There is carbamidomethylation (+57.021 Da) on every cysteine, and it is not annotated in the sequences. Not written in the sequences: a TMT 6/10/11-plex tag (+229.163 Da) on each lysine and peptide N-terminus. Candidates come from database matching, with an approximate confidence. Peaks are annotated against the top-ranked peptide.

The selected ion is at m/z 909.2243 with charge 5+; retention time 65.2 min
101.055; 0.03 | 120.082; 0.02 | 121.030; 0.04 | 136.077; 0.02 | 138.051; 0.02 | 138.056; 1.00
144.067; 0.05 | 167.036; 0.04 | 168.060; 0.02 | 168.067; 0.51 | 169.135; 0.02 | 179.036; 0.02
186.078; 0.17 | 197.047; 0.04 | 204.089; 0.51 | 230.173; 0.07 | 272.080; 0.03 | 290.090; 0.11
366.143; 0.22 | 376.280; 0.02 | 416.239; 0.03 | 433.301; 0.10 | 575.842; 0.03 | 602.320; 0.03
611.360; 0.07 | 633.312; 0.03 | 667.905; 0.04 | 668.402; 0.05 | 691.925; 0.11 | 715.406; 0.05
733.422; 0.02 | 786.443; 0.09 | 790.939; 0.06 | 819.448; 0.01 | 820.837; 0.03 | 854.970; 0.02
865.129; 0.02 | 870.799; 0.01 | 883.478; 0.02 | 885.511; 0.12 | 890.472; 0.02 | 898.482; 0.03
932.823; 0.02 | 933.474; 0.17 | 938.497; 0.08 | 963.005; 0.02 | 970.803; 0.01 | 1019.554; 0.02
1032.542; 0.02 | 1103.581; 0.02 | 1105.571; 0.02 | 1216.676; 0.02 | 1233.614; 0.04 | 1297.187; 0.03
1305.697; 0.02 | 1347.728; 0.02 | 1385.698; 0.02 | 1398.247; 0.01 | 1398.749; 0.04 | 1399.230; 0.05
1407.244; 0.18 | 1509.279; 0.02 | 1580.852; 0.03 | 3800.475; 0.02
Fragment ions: b7++ 575.842; b8++ 611.360; b9++ 667.905; b10++ 733.422; b11 1580.852; b11++ 790.939; b12++ 819.448; b13++ 854.970; b14++ 898.482; oxonium HexNAc fragment 138.056; oxonium HexNAc fragment 144.067; oxonium HexNAc-2H2O 168.067; oxonium HexNAc-H2O 186.078; oxonium HexNAc 204.089; oxonium HexHexNAc 366.143; Y0+++ 870.799; Y1+++ 938.497; Y0++ 1305.697; Y1++ 1407.244; immonium Y 136.077; whole tag 230.173; b9++ M+1 668.402
Sequence: YKGTAGNALMDGASQLVGENR plus an N-glycan near 1931 Da; its composition is open, taking the precursor as the M+1 isotope peak (good)
Observed mass: 4541.085 Da

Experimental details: Sample details: organism: Mus musculus; material: skin; treatment: vehicle (propylene glycol, ethanol, water); time: 1 week; fraction: 4. Protease used: trypsin. Instrument = Q Exactive; fragmentation = HCD.